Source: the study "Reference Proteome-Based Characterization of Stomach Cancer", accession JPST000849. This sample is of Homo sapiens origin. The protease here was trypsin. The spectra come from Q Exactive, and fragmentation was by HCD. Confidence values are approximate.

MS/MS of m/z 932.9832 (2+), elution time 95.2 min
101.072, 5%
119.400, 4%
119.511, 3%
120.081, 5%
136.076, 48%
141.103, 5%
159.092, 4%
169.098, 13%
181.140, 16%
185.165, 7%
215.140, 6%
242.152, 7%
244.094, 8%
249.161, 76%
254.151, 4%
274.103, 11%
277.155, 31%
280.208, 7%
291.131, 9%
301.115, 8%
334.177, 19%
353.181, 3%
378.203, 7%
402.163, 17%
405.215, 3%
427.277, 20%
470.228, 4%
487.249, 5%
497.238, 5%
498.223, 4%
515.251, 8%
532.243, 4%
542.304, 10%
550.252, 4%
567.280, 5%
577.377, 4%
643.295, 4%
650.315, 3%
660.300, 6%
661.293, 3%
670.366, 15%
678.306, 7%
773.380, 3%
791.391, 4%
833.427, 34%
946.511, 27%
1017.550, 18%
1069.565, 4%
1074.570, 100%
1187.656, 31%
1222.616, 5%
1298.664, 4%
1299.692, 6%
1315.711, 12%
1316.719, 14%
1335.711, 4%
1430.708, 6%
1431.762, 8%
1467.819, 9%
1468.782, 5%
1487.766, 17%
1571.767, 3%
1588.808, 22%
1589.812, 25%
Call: YITGDQLGALYQDFVR(+6), probability 99%
Mods: a heavy SILAC label on R16; Molecular formula: C79[13C]6H127N21O26; Precursor error: +3.0 ppm; Matched intensity: 79%; Backbone bonds with an ion: 13 of 15; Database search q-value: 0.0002; Protein match: Gamma-enolase (ENO2, P09104); Species: Homo sapiens; Neutral mass: 1863.952 Da; Order not shown by the fragments: Y1-I2, G4-D5
Explained peaks:
- immonium Q, 101.072
- immonium F, 120.081
- immonium Y, 136.076
- y1, 181.140
- int(IT), 215.140
- int(QL), 242.152
- int(DQ), 244.094
- a2, 249.161
- int(TGD), 274.103
- b2, 277.155
- y2, 280.208
- int(GDQ), 301.115
- b3, 378.203
- int(TGDQ), 402.163
- int(LYQ), 405.215
- y3, 427.277
- b5-H2O, 532.243
- y4, 542.304
- b5, 550.252
- a6, 650.315
- b6-H2O, 660.300
- y5, 670.366
- b6, 678.306
- b7-H2O, 773.380
- b7, 791.391
- y6, 833.427
- y7, 946.511
- y8, 1017.550
- y9, 1074.570
- y10, 1187.656
- y11, 1315.711
- y11 isotope, 1316.719
- y13, 1487.766
- y14, 1588.808
- y14 isotope, 1589.812